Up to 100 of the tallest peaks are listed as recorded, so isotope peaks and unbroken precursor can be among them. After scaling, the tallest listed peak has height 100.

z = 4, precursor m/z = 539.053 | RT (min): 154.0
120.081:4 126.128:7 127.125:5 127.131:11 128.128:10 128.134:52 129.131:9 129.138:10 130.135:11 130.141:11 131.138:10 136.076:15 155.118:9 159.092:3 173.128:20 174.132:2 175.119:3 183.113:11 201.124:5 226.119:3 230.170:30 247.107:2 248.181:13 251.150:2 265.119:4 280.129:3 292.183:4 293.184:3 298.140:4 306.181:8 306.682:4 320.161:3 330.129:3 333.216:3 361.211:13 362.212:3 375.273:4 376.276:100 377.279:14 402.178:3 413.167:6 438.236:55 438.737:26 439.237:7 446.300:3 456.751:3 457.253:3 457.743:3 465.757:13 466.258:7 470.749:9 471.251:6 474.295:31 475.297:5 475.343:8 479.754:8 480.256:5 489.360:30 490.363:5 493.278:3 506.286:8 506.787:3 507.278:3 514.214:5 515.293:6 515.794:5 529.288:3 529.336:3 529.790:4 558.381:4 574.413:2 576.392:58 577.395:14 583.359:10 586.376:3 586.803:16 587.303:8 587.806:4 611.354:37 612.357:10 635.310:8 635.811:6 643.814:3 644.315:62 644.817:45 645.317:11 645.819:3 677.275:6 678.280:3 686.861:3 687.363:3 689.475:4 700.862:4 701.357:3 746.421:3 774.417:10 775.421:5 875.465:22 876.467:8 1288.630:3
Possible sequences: {"[+229.1629]-MLHYM[+15.9949]TVDDLLSLK[+229.1629]": 0.80, "[+229.1629]-MLHYTM[+15.9949]VDDLLSLK[+229.1629]": 0.05}
Assignments under the best match:
| m/z | ion |
|---|---|
| 126.128 | reporter ion |
| 127.125 | reporter ion |
| 127.131 | reporter ion |
| 128.128 | reporter ion |
| 128.134 | reporter ion |
| 129.131 | reporter ion |
| 129.138 | reporter ion |
| 130.135 | reporter ion |
| 130.141 | reporter ion |
| 131.138 | reporter ion |
| 136.076 | immonium Y |
| 173.128 | internal TV-CO |
| 174.132 | internal TV-CO isotope |
| 183.113 | internal TV-H2O |
| 201.124 | internal TV |
| 230.170 | intact tag |
| 251.150 | internal LH |
| 306.181 | b3++ |
| 306.682 | b3++ isotope |
| 330.129 | internal VDD |
| 333.216 | a1+ |
| 361.211 | b1+ |
| 362.212 | b1+ isotope |
| 376.276 | y1+ |
| 377.279 | y1+ isotope |
| 446.300 | a2+ |
| 474.295 | b2+ |
| 475.297 | b2+ isotope |
| 489.360 | y2+ |
| 490.363 | y2+ isotope |
| 558.381 | y3-H2O+ |
| 576.392 | y3+ |
| 577.395 | y3+ isotope |
| 583.359 | a3+ |
| 611.354 | b3+ |
| 612.357 | b3+ isotope |
| 689.475 | y4+ |
| 746.421 | a4+ |
| 774.417 | b4+ |
| 775.421 | b4+ isotope |

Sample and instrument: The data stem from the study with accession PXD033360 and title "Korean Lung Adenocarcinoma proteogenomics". Origin (species): Homo sapiens. Sample details: material: lung tissue; clinical group: never-smoker lung adenocarcinoma without EGFR or ALK alteration; extract: tryptic peptides, high-pH reversed-phase fraction, global proteome; fraction: 21. Protein digestion was performed with trypsin. Precursors were fragmented using HCD; instrument: Q Exactive.